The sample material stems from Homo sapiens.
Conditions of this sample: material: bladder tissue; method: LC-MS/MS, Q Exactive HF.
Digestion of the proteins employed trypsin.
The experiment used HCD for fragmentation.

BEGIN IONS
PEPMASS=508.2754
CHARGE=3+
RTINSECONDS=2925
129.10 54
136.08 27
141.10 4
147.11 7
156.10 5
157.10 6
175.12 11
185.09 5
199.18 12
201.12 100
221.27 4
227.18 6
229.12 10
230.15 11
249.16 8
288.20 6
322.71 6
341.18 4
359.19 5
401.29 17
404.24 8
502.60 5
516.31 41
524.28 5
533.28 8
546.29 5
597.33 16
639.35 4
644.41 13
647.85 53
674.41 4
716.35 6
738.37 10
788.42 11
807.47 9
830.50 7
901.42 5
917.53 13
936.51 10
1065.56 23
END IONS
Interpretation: DITKEEYKDILR [fairly high, 85%]; EVTKEEYKDILR [very low, 5%]
Modifications: none; Calculated mass: 1521.8039 Da; Precursor error: +0.3 ppm; Intensity explained: 74%; Bond coverage: 10 of 11; Measured neutral mass: 1521.804 Da
Assignments under the best match: {"175.12": "y1", "288.20": "y2", "401.29": "y3", "516.31": "y4", "644.41": "y5", "322.71": "y5++", "807.47": "y6", "404.24": "y6++", "936.51": "y7", "1065.56": "y8", "533.28": "y8++", "597.33": "y9++", "647.85": "y10++", "229.12": "b2", "716.35": "b6", "524.28": "y8-H2O++", "639.35": "y10-NH3++", "201.12": "a2", "502.60": "precursor-NH3+++", "199.18": "internal IL-CO", "227.18": "internal IL", "230.15": "internal TK", "341.18": "internal TKE-H2O", "359.19": "internal TKE", "136.08": "Y immonium"}